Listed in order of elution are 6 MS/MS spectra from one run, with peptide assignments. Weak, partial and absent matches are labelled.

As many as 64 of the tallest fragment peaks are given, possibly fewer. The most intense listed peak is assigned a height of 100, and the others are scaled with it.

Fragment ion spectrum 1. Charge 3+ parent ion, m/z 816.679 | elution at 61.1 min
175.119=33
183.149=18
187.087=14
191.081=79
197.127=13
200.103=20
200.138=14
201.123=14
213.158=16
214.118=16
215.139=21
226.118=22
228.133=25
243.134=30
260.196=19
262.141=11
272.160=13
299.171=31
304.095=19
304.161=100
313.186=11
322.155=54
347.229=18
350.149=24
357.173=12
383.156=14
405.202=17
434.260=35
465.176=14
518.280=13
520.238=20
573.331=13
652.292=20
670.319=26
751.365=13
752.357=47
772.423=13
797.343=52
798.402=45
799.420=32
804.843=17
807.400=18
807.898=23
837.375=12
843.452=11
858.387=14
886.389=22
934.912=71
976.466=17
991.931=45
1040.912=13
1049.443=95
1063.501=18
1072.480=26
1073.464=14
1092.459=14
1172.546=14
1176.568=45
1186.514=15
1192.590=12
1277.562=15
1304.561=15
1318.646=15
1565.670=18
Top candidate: YWDNPYFTRYEN[+0.9840]YNTDER picked at isotope +1
Reliability: 65%
Other contenders: anything else 35%
Observed mass: 2447.015 Da (M+1 peak)
Interpreted peaks: 304.16 -> y_2+ | 1049.44 -> y_16++ | 934.91 -> y_14++ | 322.16 -> a_2+ | 797.34 -> y_6+ | 991.93 -> y_15++ | 175.12 -> y_1+ | 350.15 -> b_2+ | 886.39 -> y_13++ | 520.24 -> y_4+ | 804.84 -> y_12++ | 465.18 -> b_3+

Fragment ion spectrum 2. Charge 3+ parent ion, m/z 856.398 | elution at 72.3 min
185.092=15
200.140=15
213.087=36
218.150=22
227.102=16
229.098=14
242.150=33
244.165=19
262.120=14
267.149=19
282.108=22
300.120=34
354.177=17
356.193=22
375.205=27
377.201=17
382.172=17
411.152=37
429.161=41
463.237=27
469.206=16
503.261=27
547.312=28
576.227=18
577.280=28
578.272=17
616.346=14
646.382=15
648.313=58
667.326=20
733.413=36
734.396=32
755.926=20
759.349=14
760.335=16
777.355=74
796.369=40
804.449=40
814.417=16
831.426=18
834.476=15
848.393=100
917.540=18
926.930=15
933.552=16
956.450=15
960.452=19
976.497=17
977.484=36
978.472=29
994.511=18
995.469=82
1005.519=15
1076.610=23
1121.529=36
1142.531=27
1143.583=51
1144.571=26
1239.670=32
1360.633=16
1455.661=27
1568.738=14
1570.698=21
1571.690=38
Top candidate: LQNFINTYPDSEFFAEANNMAK picked at isotope +3
Reliability: 98%
Other contenders: none
Modifications: none
Formula: C115H166N28O37S
Calculated mass: 2563.1689 Da
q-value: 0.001
Observed mass: 2566.172 Da (M+3 peak)
Interpreted peaks: 848.39 -> y_8+ | 995.47 -> y_9+ | 777.36 -> y_7+ | 648.31 -> y_6+ | 429.16 -> int. PDSE | 1571.69 -> y_14+ isotope | 977.48 -> b_8-NH3+ | 300.12 -> int. PDS | 242.15 -> b_2+ | 577.28 -> y_5+ | 1142.53 -> y_10+ | 375.21 -> int. NFI | 463.24 -> y_4+ | 503.26 -> b_4+ | 356.19 -> b_3+ | 218.15 -> y_2+ | 282.11 -> int. PDS-H2O | 1570.70 -> y_14+ | 576.23 -> int. PDSEF | 831.43 -> b_7+ | 994.51 -> b_8+ | 976.50 -> b_8-H2O+ | 814.42 -> b_7-NH3+ | 760.34 -> y_7-NH3+ | 200.14 -> y_2-H2O+ | 616.35 -> b_5+ | 759.35 -> y_7-H2O+

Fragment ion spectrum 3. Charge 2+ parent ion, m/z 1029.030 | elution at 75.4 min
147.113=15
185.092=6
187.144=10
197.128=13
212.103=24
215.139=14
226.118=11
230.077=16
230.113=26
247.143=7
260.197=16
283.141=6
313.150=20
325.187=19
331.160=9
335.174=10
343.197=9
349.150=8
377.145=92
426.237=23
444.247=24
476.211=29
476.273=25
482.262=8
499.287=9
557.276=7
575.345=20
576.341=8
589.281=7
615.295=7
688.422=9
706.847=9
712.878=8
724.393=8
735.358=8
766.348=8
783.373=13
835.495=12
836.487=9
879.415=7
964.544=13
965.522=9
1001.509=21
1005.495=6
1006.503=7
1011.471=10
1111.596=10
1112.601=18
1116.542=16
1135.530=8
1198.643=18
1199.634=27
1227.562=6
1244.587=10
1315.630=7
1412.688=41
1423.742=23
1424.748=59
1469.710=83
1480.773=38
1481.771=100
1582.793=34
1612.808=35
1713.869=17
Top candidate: LTQTMGPQSFEFIVSEIK picked at isotope +2
Reliability: 50%
Other contenders: LTQTMGPQ[+0.9840]SFEFIVSEIK picked at isotope +1 50%
Observed mass: 2056.045 Da (M+2 peak)
Interpreted peaks (top candidate): 1481.77 -> y_13+ isotope | 1424.75 -> y_12+ isotope | 1480.77 -> y_13+ | 476.27 -> y_4+ | 444.25 -> b_4+ | 1423.74 -> y_12+ | 426.24 -> b_4-H2O+ | 313.15 -> int. PQS | 575.35 -> y_5+ | 325.19 -> b_3-H2O+ | 1112.60 -> y_9+ isotope | 1198.64 -> y_10+ | 260.20 -> y_2+ | 147.11 -> y_1+ | 215.14 -> b_2+ | 197.13 -> b_2-H2O+ | 964.54 -> y_8+ | 835.50 -> y_7+ | 1111.60 -> y_9+ | 187.14 -> a_2+ | 331.16 -> int. TQT | 688.42 -> y_6+ | 343.20 -> b_3+ | 557.28 -> b_5-H2O+ | 283.14 -> int. GPQ

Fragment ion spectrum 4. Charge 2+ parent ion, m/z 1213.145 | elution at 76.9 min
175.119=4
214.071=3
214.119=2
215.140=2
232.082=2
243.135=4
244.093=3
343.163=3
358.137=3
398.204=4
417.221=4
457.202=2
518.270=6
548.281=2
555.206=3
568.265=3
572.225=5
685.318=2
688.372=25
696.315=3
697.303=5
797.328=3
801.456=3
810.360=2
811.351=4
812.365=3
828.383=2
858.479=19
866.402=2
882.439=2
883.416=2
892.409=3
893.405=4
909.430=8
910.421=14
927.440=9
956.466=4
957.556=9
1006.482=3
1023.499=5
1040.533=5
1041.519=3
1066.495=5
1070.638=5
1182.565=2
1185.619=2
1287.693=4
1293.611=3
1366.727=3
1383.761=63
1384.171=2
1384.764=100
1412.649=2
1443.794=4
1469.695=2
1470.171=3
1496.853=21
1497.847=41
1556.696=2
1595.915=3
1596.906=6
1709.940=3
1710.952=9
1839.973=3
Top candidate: ELLDNENVLPSEIVGIGITNQR picked at isotope +2
Reliability: 99%
Other contenders: none
Modifications: none
Formula: C104H175N29O37
Calculated mass: 2422.2704 Da
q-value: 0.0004
Observed mass: 2424.275 Da (M+2 peak)
Interpreted peaks: 1384.76 -> y_13+ isotope | 1383.76 -> y_13+ | 1497.85 -> y_14+ isotope | 688.37 -> y_6+ | 1496.85 -> y_14+ | 858.48 -> y_8+ | 910.42 -> b_8-NH3+ | 1710.95 -> y_16+ isotope | 927.44 -> b_8+ | 957.56 -> y_9+ | 909.43 -> b_8-H2O+ | 518.27 -> y_4+ | 1596.91 -> y_15+ isotope | 697.30 -> b_6-NH3+ | 1023.50 -> b_9-NH3+ | 1040.53 -> b_9+ | 1070.64 -> y_10+ | 175.12 -> y_1+ | 243.14 -> b_2+ | 811.35 -> b_7-NH3+ | 417.22 -> y_3+ | 343.16 -> int. LDN | 244.09 -> int. NE | 1366.73 -> y_13-NH3+ | 1595.92 -> y_15+ | 358.14 -> int. NEN | 1709.94 -> y_16+ | 696.32 -> b_6-H2O+ | 568.27 -> b_5-NH3+ | 801.46 -> y_7+ | 215.14 -> a_2+ | 810.36 -> b_7-H2O+ | 828.38 -> b_7+ | 214.12 -> int. NV | 457.20 -> int. NENV

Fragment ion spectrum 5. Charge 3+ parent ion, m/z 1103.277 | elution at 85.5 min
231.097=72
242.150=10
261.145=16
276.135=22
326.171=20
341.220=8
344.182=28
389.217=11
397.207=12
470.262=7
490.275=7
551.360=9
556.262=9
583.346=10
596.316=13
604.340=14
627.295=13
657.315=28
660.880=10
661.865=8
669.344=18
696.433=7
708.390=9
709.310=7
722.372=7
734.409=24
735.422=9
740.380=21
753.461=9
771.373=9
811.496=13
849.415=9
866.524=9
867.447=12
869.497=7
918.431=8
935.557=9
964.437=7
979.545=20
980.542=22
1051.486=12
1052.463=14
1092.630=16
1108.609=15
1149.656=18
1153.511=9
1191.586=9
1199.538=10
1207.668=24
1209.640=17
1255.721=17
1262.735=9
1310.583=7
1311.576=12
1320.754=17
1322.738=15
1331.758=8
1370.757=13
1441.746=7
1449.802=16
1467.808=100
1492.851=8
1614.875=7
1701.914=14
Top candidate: TEIPDIAPTISALLGISFPN[+0.9840]GTTGKPIIQVLE picked at isotope +1
Reliability: 90%
Other contenders: none
Modifications: deamidation on N20
Formula: C151H248N34O48
Calculated mass: 3305.8010 Da
Observed mass: 3306.809 Da (M+1 peak)
Interpreted peaks: 1467.81 -> y_14+ | 231.10 -> b_2+ | 344.18 -> b_3+ | 734.41 -> y_14++ | 740.38 -> b_7+ | 326.17 -> b_3-H2O+ | 669.34 -> b_6+ | 1209.64 -> b_12+ | 1255.72 -> y_12+ | 261.15 -> y_2+ | 1449.80 -> y_14-H2O+ | 1322.74 -> b_13+ | 1701.91 -> y_16+ | 811.50 -> y_7+ | 1370.76 -> y_13+ | 397.21 -> int. PDIA | 242.15 -> int. IQ | 583.35 -> y_5-H2O+ | 551.36 -> int. PIIQV | 556.26 -> b_5+ | 341.22 -> int. IQV | 722.37 -> b_7-H2O+ | 1614.88 -> y_15+ | 696.43 -> y_6-H2O+ | 470.26 -> y_4-H2O+

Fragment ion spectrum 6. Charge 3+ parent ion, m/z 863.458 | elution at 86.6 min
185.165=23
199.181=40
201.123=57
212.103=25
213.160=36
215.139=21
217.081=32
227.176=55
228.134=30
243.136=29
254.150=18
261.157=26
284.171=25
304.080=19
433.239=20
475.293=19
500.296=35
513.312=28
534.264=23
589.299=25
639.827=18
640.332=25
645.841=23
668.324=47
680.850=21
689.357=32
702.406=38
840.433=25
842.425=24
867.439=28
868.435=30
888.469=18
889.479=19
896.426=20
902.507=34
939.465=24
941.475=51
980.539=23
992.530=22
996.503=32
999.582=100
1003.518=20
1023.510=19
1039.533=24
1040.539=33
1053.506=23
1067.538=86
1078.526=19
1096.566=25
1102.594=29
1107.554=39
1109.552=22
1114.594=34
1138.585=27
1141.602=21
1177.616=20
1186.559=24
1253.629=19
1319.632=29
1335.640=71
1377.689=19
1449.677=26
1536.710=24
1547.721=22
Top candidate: ENVKIEALTQTFATVTLQNYFR picked at isotope +2
Reliability: 55%
Other contenders: anything else 45%
Observed mass: 2587.352 Da (M+2 peak)
Interpreted peaks: 941.48 -> y_7+ | 1040.54 -> y_8+ | 840.43 -> y_6+ | 980.54 -> b_9-H2O+ | 1141.60 -> y_9+ | 1023.51 -> y_8-NH3+

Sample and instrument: Material from Maribacter sp. MAR_2009_72 was analysed. Sample details: strain: MAR_2009_72 (DSM 29384); material: cells; medium: HaHa_100V with 0.3 g/L casamino acids; treatment: galactose; dose: 2 g/L; time: harvest at OD600 0.25. Enzymatic digestion was performed using trypsin. Instrument: Q Exactive HF; fragmentation: HCD.